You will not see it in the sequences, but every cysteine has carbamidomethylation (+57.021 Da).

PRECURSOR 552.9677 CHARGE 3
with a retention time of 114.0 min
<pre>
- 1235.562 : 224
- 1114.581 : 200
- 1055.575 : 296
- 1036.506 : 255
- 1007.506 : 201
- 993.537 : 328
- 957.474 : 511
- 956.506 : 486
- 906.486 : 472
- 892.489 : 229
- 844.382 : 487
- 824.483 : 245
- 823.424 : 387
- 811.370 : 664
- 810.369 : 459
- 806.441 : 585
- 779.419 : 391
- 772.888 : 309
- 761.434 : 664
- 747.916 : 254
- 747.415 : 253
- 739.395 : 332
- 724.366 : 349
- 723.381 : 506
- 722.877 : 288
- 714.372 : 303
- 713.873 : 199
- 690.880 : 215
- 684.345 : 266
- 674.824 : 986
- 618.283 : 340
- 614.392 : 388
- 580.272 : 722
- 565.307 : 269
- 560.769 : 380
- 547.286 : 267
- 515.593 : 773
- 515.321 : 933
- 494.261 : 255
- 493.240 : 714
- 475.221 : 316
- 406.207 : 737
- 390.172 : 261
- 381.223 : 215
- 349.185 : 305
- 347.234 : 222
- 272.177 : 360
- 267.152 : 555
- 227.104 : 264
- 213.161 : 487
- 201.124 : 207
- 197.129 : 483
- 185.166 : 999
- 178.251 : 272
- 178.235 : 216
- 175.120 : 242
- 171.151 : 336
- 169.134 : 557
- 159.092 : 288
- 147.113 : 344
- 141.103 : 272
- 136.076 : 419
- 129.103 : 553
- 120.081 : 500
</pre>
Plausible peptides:
1. VLEM(+15.99)IVHETELSIK, probability 0.90
Calculated mass: 1655.8804 Da; Mass error: +0.5 ppm; Source protein: Importin N-terminal domain-containing protein (imb-3, Q9N5V3); Location: 88-101; Residues whose order the peaks leave open: E3-I5, H7-L11, S12-I13
Assignments: 129.10 y1-H2O | 147.11 y1 | 185.17 a2 | 213.16 b2 | 347.23 y3 | 690.88 y12-CH4SO^2 | 713.87 y12-H2O^2 | 714.37 y12-NH3^2 | 722.88 y12^2 | 747.42 y13-CH4SO^2 | 747.92 y13-CH4SO^2 M+1 | 779.42 y13^2 | 956.51 y8 | 1055.58 y9
Further peaks fit a co-eluting peptide: IWDLEDKKEIEELKPEIASSGSSR [z=5] - 175.12 y1 | 349.19 y3 | 406.21 y4 | 493.24 y5 | 580.27 y6

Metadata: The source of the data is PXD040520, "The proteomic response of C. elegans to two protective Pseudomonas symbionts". The sample analysed here came from Caenorhabditis elegans. Sample conditions: material: whole body; genotype: wild type; treatment: Pseudomonas lurida MYb11; time: 12 h post L4 (young adult); medium: peptone-free medium plates. Proteolysis was carried out with trypsin. Acquisition: HCD on Orbitrap Fusion Lumos.